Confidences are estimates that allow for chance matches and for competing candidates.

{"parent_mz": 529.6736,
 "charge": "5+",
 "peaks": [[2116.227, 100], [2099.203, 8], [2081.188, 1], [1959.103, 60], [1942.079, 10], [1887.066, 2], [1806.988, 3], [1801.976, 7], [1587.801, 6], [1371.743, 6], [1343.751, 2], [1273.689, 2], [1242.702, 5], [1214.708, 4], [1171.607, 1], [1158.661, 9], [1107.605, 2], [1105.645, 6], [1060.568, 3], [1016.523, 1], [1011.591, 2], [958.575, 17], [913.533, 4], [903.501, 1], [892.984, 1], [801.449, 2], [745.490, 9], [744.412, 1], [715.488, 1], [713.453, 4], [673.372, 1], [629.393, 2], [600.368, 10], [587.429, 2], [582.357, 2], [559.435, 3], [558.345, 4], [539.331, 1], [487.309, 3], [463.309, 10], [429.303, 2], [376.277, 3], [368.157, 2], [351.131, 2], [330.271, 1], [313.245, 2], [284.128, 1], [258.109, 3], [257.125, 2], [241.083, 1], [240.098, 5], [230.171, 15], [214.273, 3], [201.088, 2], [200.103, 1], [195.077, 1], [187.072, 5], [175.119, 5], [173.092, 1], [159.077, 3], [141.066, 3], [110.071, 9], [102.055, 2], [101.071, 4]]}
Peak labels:
ion	m/z
whole tag	230.17
y2	463.31
y3	600.37
imm. H	110.07
b3-H2O	240.10
b2	187.07
imm. Q	101.07
y6	913.53
y4	713.45
y1	376.28
b3	258.11
a2	159.08
y7	1060.57
imm. E	102.06
y3-H2O	582.36
b5	744.41
y8-NH3	1171.61
First choice: ADAEK(+229.16)AQEQQQQM(+15.99)AELHSK(+229.16), 0.99
Mods: a TMT 6/10/11-plex tag on K5, oxidation on M13 and a TMT 6/10/11-plex tag on K19; Formula: C104[13C]8H184N30[15N]2O39S; Monoisotopic mass: 2643.3328 Da; Backbone bonds with an ion: 9 of 18; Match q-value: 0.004; Residues whose order the peaks leave open: A1-D2, E4-K5, A6-Q12, A14-E15

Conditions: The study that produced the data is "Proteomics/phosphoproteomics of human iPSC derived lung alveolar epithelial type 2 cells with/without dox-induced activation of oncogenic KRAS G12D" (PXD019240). This sample is of Homo sapiens origin. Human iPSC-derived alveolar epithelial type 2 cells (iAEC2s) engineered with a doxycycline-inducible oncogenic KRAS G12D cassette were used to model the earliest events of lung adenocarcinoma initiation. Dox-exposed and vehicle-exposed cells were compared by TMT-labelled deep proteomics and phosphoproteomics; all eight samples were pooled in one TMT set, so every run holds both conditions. Recorded for this sample: strain: iPSC line with NKX2-1 GFP and SFTPC tdTomato reporters; material: iPSC-derived alveolar epithelial type 2 cells; genotype: doxycycline-inducible KRAS G12D in AAVS1; extract: whole proteome; tmt mix: doxycycline vs vehicle. Proteins were subjected to digestion with trypsin. Acquisition was done on Q Exactive HF-X. Fragment m/z values are singly charged equivalents where a charge could be assigned, and as recorded otherwise.